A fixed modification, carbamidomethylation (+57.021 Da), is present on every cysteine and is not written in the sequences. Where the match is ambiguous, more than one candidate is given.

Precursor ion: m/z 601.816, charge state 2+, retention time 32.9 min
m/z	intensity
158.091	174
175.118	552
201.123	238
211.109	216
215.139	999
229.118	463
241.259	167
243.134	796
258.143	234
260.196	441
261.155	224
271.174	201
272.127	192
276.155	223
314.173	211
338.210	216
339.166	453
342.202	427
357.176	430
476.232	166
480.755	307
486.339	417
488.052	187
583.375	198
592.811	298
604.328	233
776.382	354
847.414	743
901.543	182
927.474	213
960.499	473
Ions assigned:
y2 +EK: 276.155
y4 +AE: 476.232
y5 +K: 604.328
y7 +GD: 776.382
y8 +A: 847.414
y9 +L: 960.499
y9++: 480.755
b2 +EL: 243.134
b9: 927.474
y2-H2O: 258.143
b3-H2O: 338.210
a2: 215.139
precursor-H2O++: 592.811
int(LAGD): 357.176
Candidates:
#1 ELLAGDKAEEK - confident, 99%
PTMs: none; Calculated monoisotopic mass: 1201.6190 Da; Matched intensity: 53%; Bonds covered: 6 of 10; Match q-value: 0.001; Specificity: one end was not made by the enzyme; Stretches of unproven order: E1-L2, G5-D6, A8-E9, E10-K11

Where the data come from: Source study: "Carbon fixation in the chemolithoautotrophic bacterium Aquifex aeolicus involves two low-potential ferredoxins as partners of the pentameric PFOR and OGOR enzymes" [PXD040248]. The sample originates from Aquifex aeolicus. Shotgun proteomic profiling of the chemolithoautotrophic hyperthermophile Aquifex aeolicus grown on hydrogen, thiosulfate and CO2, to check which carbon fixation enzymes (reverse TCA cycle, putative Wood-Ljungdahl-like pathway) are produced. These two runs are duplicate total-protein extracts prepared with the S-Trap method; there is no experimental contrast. The sample: strain: VF5; material: cells; medium: SME mineral medium with thiosulfate under H2/CO2; time: late exponential phase; extract: total protein extract (5% SDS), S-Trap digestion. The digest was prepared with trypsin. Instrument: Q Exactive, HCD.